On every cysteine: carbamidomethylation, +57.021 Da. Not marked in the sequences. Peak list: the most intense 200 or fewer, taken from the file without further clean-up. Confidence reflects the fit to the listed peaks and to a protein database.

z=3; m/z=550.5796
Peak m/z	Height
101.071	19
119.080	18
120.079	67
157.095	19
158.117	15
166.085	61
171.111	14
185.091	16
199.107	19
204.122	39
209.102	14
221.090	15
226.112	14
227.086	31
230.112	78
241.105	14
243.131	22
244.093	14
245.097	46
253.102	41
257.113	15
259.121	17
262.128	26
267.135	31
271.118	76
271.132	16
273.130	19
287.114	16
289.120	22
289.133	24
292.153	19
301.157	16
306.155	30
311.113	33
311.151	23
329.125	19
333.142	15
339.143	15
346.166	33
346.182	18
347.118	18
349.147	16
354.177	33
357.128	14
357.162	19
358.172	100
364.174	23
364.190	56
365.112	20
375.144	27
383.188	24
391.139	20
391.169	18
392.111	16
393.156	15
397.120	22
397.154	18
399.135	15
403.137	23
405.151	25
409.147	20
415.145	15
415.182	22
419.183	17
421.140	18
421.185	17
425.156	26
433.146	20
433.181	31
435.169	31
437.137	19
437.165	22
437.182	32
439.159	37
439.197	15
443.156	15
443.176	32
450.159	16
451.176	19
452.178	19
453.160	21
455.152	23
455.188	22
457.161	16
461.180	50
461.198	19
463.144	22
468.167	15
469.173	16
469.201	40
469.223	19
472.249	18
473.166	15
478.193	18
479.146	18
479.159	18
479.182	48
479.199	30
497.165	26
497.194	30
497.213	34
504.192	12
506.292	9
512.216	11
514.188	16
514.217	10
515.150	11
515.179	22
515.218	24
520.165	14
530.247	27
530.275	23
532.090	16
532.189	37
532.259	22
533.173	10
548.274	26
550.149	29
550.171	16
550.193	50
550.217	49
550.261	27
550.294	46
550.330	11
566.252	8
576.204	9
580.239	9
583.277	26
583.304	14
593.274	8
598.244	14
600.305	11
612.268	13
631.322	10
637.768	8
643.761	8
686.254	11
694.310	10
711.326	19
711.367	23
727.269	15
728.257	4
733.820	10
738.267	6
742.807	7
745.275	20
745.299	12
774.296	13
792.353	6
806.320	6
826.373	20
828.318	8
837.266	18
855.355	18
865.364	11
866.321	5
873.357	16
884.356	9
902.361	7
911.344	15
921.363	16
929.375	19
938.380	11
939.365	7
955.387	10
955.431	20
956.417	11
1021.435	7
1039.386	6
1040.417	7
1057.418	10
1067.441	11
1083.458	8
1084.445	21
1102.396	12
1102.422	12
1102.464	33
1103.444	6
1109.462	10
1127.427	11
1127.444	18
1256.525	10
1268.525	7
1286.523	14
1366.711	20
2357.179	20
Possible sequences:
1) TQQPQQDEM[Oxidation]PSPTF (probable, 90%)
Modifications: oxidation on M9
Monoisotopic mass: 1648.7039 Da
Mass error: +7.9 ppm
Organism: Homo sapiens
Order taken from the database: T1-Q2, P4-Q5, P10-S11
Labelled peaks: 101.07 = imm(Q) | 120.08 = imm(F) | 166.09 = y1 | 230.11 = b2 | 267.14 = y2 | 346.18 = y3-H2O | 354.18 = internal-QQP | 358.17 = b3 | 364.19 = y3 | 392.11 = internal-DEM[Oxidation] | 548.27 = y5 | 566.25 = b5-NH3 | 583.28 = b5 | 598.24 = internal-PQQDE | 694.31 = b6-NH3 | 826.37 = b7 | 921.36 = y8-H2O | 938.38 = b8-NH3 | 939.37 = y8 | 955.43 = b8 | 1067.44 = y9 | 1084.45 = b9-H2O | 1102.46 = b9 | 1268.53 = b11-H2O | 1286.52 = b11

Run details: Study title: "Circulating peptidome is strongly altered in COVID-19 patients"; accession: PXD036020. The sample was sourced from Homo sapiens. Sample preparation did not include digestion with a protease. Instrument for these spectra: Q Exactive Plus.